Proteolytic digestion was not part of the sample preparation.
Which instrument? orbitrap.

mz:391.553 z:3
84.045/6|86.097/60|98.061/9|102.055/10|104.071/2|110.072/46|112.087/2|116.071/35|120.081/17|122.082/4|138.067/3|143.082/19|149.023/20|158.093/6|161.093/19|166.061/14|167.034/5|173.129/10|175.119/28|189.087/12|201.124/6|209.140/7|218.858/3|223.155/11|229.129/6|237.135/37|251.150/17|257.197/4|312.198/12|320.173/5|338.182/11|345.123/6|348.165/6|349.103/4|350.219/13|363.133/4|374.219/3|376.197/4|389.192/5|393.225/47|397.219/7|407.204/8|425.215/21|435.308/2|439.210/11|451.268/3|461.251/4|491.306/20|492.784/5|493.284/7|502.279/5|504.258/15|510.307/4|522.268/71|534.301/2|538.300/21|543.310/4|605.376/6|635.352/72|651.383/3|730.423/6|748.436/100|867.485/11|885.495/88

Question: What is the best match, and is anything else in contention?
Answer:
1. STVHLIEFAR, 0.99

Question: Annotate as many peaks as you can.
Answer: 175.12: y(1) +R; 393.23: y(3) +FA; 522.27: y(4) +E; 635.35: y(5) +I; 748.44: y(6) +L; 885.50: y(7) +H; 492.78: y(8)++ +V; 543.31: y(9)++ +T; 189.09: b(2) +ST; 425.22: b(4) +VH; 538.30: b(5) +L; 651.38: b(6) +I; 158.09: y(1)-NH3; 229.13: y(2)-NH3; 376.20: y(3)-NH3; 504.26: y(4)-H2O; 730.42: y(6)-H2O; 867.49: y(7)-H2O; 534.30: y(9)-H2O++; 407.20: b(4)-H2O; 161.09: a(2); 397.22: a(4); 510.31: a(5); 173.13: internal-TV-CO; 201.12: internal-TV; 209.14: internal-VH-CO; 223.16: internal-HL-CO; 237.14: internal-VH; 251.15: internal-HL; 320.17: internal-TVH-H2O; 338.18: internal-TVH; 350.22: internal-VHL; 451.27: internal-TVHL; 84.05: imm E-H2O; 86.10: imm L/I; 102.06: imm E; 110.07: imm H; 112.09: imm R-NH3; 120.08: imm F

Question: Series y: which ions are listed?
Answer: y1, y3, y4, y5, y6, y7, y8 and y9.

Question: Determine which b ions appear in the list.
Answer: b2, b4, b5 and b6.

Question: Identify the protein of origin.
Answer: Perilipin-2 (PLIN2, Q99541), residues 255 to 264.